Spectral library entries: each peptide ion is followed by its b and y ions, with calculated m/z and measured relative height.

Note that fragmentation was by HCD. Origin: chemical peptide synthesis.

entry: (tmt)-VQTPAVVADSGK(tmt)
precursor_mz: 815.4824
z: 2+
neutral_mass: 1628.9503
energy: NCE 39
mz: [329.239,376.276,433.297,457.297,520.329,558.345,635.356,655.398,706.393,726.435,805.462,825.503,904.530,924.572,975.567,995.609,1072.620,1110.636,1173.668,1197.668,1254.689,1301.726]
height: [84,18,21,100,90,57,23,1,36,23,31,25,10,12,6,5,46,12,10,2,1,7]
ion: ["b1","y1","y2","b2","y3","b3","y4","b4","y5","b5","y6","b6","y7","b7","y8","b8","y9","b9","y10","b10","b11","y11"]

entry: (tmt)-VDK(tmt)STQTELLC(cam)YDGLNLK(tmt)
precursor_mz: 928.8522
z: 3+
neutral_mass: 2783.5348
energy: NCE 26
mz: [329.239,376.276,444.266,489.360,495.305,526.303,559.335,603.403,606.318,609.858,662.860,674.380,716.487,730.922,773.508,787.464,867.479,888.555,949.001,1006.524,1035.035,1051.599,1091.577,1117.662,1148.598,1171.146,1205.140,1211.629,1324.713]
height: [5,32,15,17,3,3,13,39,9,8,4,52,8,78,51,100,46,39,20,51,15,21,17,3,9,6,5,23,10]
ion: ["b1","y1","b2","y2","b5(2+)","y7(2+)","b6(2+)","y3","y8(2+)","b7(2+)","y9(2+)","b8(2+)","y4","b9(2+)","y5","b10(2+)","b11(2+)","b4","y14(2+)","b13(2+)","b14(2+)","y7","b15(2+)","b6","b16(2+)","y16(2+)","b17(2+)","y8","y9"]

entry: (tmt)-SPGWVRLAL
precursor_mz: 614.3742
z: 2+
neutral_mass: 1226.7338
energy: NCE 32
mz: [132.102,203.139,316.223,317.202,456.277,456.766,471.276,513.308,548.827,571.393,657.356,756.424,814.493,911.546]
height: [3,9,2,100,6,52,7,11,27,5,40,11,4,56]
ion: ["y1","y2","y3","b1","y8(2+)","b6(2+)","b3","b7(2+)","b8(2+)","y5","b4","b5","y7","y8"]

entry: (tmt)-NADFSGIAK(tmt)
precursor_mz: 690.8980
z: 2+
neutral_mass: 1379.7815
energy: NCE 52
mz: [344.213,376.276,415.250,447.313,530.277,560.397,617.418,677.346,704.450,764.378,821.399,851.519]
height: [100,32,27,23,99,3,4,12,3,10,10,1]
ion: ["b1","y1","b2","y2","b3","y3","y4","b4","y5","b5","b6","y6"]

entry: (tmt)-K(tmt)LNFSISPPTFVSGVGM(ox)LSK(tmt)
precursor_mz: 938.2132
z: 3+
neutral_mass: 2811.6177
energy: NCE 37
mz: [294.218,350.760,362.217,376.276,407.781,463.308,481.315,524.831,576.392,581.373,587.428,624.889,673.416,700.512,721.942,723.427,734.408,772.466,780.449,782.934,814.555,846.000,879.517,895.534,936.539,939.050,961.624,967.561,1023.571,1048.656,1122.639,1161.740,1248.772,1370.755,1467.808,1564.861]
height: [2,3,1,39,15,48,20,86,30,45,21,100,11,8,2,5,2,18,21,21,13,6,3,6,10,7,13,2,15,26,5,24,46,2,3,2]
ion: ["b1(2+)","b2(2+)","y4(2+)","y1","b3(2+)","y2","b4(2+)","b5(2+)","y3","b6(2+)","b1","b7(2+)","b8(2+)","b2","b9(2+)","y4","y12(2+)","b10(2+)","y5","y13(2+)","b3","b11(2+)","y6","b12(2+)","y7","b13(2+)","b4","b14(2+)","y8","b5","y9","b6","b7","y11","y12","y13"]

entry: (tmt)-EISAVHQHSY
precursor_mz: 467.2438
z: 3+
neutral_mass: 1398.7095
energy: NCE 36
mz: [182.081,269.113,359.213,406.172,433.750,472.297,497.780,534.231,559.329,630.366,671.290,729.434,770.358,866.493,994.552]
height: [30,15,35,17,14,34,24,4,67,100,9,76,3,16,8]
ion: ["y1","y2","b1","y3","b6(2+)","b2","b7(2+)","y4","b3","b4","y5","b5","y6","b6","b7"]

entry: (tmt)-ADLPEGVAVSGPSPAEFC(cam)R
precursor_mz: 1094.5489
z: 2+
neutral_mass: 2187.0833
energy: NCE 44
mz: [175.119,301.207,335.150,416.234,482.218,529.318,611.261,626.371,755.414,779.350,812.435,866.383,911.504,963.435,982.541,1020.457,1081.609,1107.489,1206.557,1277.594,1433.684,1659.780,1772.864]
height: [12,15,3,100,10,16,2,2,5,6,13,1,6,2,5,4,1,5,2,3,4,3,1]
ion: ["y1","b1","y2","b2","y3","b3","y4","b4","b5","y6","b6","y7","b7","y8","b8","y9","b9","y10","y11","y12","y14","y16","y17"]

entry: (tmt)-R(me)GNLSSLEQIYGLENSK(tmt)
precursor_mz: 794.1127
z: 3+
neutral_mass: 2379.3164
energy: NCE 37
mz: [376.276,386.237,400.287,429.753,463.308,486.295,550.817,577.351,614.846,671.388,684.435,706.393,752.920,771.467,781.430,819.477,858.500,876.499,971.584,1039.562,1100.626,1152.646,1228.685,1341.769,1561.854]
height: [14,4,1,13,19,13,48,29,100,20,1,24,4,1,7,7,5,30,3,22,14,3,9,3,1]
ion: ["y1","b5(2+)","b1","b6(2+)","y2","b7(2+)","b8(2+)","y3","b9(2+)","b10(2+)","b4","y4","b11(2+)","b5","b12(2+)","y5","b6","y6","b7","y7","b8","y8","b9","b10","b12"]

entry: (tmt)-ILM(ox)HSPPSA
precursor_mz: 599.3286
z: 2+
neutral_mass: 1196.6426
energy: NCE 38
mz: [177.087,274.140,343.254,370.720,371.193,414.236,456.338,458.225,462.762,554.805,603.374,740.433,827.465]
height: [3,38,9,8,100,10,15,3,5,1,14,10,13]
ion: ["y2","y3","b1","b4(2+)","y4","b5(2+)","b2","y5","b6(2+)","b8(2+)","b3","b4","b5"]

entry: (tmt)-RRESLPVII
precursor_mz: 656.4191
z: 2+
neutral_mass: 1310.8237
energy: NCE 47
mz: [132.102,245.186,344.254,379.727,386.271,436.269,463.787,484.796,534.330,542.372,590.872,671.415,758.447,871.531,926.567,968.584]
height: [16,26,34,50,28,24,21,100,28,14,5,14,7,9,9,5]
ion: ["y1","y2","y3","b4(2+)","b1","b5(2+)","y8(2+)","b6(2+)","b7(2+)","b2","b8(2+)","b3","b4","b5","y8","b6"]

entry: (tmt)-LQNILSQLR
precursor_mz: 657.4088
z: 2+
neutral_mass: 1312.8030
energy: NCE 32
mz: [175.119,288.203,343.254,416.262,471.313,503.294,585.356,616.378,698.440,729.462,811.524,843.505,898.556,971.563,1026.615,1139.699]
height: [90,9,73,7,36,21,44,28,79,19,73,43,39,100,56,45]
ion: ["y1","y2","b1","y3","b2","y4","b3","y5","b4","y6","b5","y7","b6","y8","b7","b8"]

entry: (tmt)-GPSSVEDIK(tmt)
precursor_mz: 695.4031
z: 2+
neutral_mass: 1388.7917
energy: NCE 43
mz: [287.192,376.276,384.244,471.276,489.360,558.308,604.387,657.377,733.429,786.419,832.498,901.446,919.530,1006.562,1014.531,1103.615]
height: [54,71,5,17,100,38,21,17,17,16,7,72,5,4,8,8]
ion: ["b1","y1","b2","b3","y2","b4","y3","b5","y4","b6","y5","b7","y6","y7","b8","y8"]

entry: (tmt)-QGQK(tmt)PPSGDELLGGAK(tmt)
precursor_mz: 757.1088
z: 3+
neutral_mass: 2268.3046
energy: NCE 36
mz: [358.229,376.276,415.250,447.313,450.787,499.313,504.334,543.309,561.356,591.356,619.867,674.440,677.380,685.380,741.901,798.443,854.985,864.009,883.496,900.567,912.007,916.567,956.549,1088.615,1272.700,1369.752]
height: [33,84,9,14,61,11,21,23,100,20,6,52,86,30,74,52,30,7,12,34,9,32,18,11,14,40]
ion: ["b1","y1","b2","y2","b4(2+)","b5(2+)","y3","b3","y4","b7(2+)","b8(2+)","y5","b9(2+)","y12(2+)","b10(2+)","b11(2+)","b12(2+)","y13(2+)","b13(2+)","b4","b14(2+)","y7","y15(2+)","y9","y11","y12"]

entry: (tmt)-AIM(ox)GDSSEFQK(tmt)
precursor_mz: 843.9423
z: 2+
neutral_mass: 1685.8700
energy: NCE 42
mz: [301.207,376.276,414.291,504.334,561.327,651.403,733.375,780.445,867.477,954.509,1036.482,1069.536,1126.558]
height: [100,40,42,22,2,22,2,11,10,15,2,2,8]
ion: ["b1","y1","b2","y2","b3","y3","b5","y4","y5","y6","b8","y7","y8"]